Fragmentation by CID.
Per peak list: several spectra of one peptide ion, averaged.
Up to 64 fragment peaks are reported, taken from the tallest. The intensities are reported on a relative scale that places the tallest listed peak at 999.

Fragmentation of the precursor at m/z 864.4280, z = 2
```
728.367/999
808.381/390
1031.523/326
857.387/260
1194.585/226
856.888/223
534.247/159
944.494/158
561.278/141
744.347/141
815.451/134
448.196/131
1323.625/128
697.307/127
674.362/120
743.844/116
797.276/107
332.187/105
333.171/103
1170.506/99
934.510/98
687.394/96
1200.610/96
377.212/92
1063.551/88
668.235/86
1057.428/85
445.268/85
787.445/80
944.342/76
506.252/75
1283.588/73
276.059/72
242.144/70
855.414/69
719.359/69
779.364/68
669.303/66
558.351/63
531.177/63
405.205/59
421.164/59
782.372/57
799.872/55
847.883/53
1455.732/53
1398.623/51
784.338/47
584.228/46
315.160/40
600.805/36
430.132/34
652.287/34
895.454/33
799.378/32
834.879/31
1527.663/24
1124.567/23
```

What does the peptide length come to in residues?
16 residues long.

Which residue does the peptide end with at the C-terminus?
K (lysine).

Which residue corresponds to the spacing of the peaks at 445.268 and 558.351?
Delta = 113.083; match: leucine or isoleucine (L/I) (residue mass 113.084).

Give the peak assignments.
b3 (242.144); y4-NH3 (315.160); y4 (332.187); a4 (377.212); b4 (405.205); y5 (445.268); a5 (506.252); b5 (534.247); y6 (558.351); y7 (687.394); b6 (697.307); y13++ (743.844); y13++ isotope (744.347); y14++ (779.364); b7 (784.338); y8 (815.451); precursor-H2O++ (855.414); y9 (944.494); y10 (1031.523); y11 (1194.585); y12 (1323.625)

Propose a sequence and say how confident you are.
GIAYEYSEQELLGGAK
P(correct): 99%

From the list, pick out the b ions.
b3, b4, b5, b6 and b7.

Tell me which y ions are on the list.
y4, y5, y6, y7, y8, y9, y10, y11, y12, y13 and y14.

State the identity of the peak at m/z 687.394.
m/z 687.394 is y7: the last 7 residues (ELLGGAK), charge 1+.